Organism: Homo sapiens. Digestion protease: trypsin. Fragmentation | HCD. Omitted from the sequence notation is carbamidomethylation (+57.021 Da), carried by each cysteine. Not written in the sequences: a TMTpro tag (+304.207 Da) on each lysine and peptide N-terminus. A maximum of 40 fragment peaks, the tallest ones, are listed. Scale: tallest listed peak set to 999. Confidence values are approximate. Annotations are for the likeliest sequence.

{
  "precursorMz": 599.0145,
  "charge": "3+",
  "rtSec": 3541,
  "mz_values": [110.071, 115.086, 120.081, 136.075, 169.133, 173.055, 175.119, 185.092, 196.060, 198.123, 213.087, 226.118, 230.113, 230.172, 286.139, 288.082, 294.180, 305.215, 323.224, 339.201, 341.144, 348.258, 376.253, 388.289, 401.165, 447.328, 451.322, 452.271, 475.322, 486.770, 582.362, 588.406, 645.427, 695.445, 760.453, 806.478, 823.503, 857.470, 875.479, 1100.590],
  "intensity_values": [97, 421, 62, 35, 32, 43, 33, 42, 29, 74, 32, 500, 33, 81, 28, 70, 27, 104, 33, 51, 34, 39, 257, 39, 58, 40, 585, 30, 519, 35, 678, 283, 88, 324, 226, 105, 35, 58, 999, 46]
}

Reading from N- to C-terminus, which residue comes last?
Lysine (K)

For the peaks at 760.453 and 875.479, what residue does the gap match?
The distance between the peaks is 115.026, which fits the residue mass of aspartate (D), 115.027.

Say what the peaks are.
- y1, 451.322
- y2, 582.362
- y3, 695.445
- y4, 823.503
- b1, 376.253
- b2, 475.322
- b3, 588.406
- b4, 645.427
- b5, 760.453
- b6, 875.479
- b8, 1100.590
- y4-NH3, 806.478
- y5-NH3^2+, 452.271
- b6-H2O, 857.470
- a1, 348.258
- a2, 447.328
- internal-GD, 173.055
- internal-DP-CO, 185.092
- internal-PQ-CO, 198.123
- internal-DP, 213.087
- internal-PQ, 226.118
- internal-LGD, 286.139
- internal-GDD, 288.082
- internal-PQL, 339.201
- internal-DPQ, 341.144
- internal-LGDD, 401.165
- whole tag, 305.215

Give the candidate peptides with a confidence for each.
AVLGDDPQLMK
Probability: 0.99

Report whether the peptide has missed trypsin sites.
No site was missed.

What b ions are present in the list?
b1, b2, b3, b4, b5, b6 and b8.

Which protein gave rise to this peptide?
TAF6-like RNA polymerase II p300/CBP-associated factor-associated factor 65 kDa subunit 6L (TAF6L, Q9Y6J9), residues 167 to 177.